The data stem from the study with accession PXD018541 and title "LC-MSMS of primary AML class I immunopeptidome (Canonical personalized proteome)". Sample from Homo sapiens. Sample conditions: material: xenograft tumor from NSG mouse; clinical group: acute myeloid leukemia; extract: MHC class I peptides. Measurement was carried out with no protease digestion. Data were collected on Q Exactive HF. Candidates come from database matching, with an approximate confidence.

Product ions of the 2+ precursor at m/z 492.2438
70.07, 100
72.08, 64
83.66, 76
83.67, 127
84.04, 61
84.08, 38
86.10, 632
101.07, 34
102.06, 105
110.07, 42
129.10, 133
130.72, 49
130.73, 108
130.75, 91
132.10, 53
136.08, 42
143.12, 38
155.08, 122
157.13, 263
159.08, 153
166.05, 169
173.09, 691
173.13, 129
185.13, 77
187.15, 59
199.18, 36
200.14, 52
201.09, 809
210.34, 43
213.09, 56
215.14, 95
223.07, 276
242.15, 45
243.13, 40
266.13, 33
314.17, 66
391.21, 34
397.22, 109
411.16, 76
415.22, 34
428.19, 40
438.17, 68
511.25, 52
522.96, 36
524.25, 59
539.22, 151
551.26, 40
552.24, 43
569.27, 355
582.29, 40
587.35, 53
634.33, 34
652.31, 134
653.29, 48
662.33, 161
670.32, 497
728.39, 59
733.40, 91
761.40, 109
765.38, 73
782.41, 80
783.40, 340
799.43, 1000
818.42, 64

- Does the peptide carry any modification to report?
  Negative.

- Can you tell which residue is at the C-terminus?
  The residue is leucine or isoleucine (L/I).

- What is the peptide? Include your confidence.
  AELTGDHQL, probability 99%

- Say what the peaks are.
  84.04 is imm. E-H2O, 86.10 is imm. L/I, 101.07 is imm. Q, 102.06 is imm. E, 110.07 is imm. H, 132.10 is y1, 159.08 is internal-TG, 173.09 is a2, 187.15 is internal-LT-CO, 201.09 is b2, 215.14 is internal-LT, 242.15 is y2-H2O, 243.13 is y2-NH3, 266.13 is internal-HQ, 314.17 is b3, 397.22 is y3, 411.16 is internal-TGDH, 415.22 is b4, 438.17 is internal-GDHQ, 551.26 is y5-H2O, 552.24 is y5-NH3, 569.27 is y5, 652.31 is y6-H2O, 653.29 is y6-NH3, 670.32 is y6, 765.38 is y7-H2O, 783.40 is y7

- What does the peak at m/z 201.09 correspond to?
  mz=201.09; ion=b2; description=the first 2 residues (AE), charge 1+

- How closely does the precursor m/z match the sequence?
  Error in ppm: +1.1 (calculated m/z 492.2433).

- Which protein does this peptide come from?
  U5 small nuclear ribonucleoprotein 200 kDa helicase (SNRNP200, O75643), residues 567 to 575.

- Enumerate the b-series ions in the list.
  b2, b3 and b4.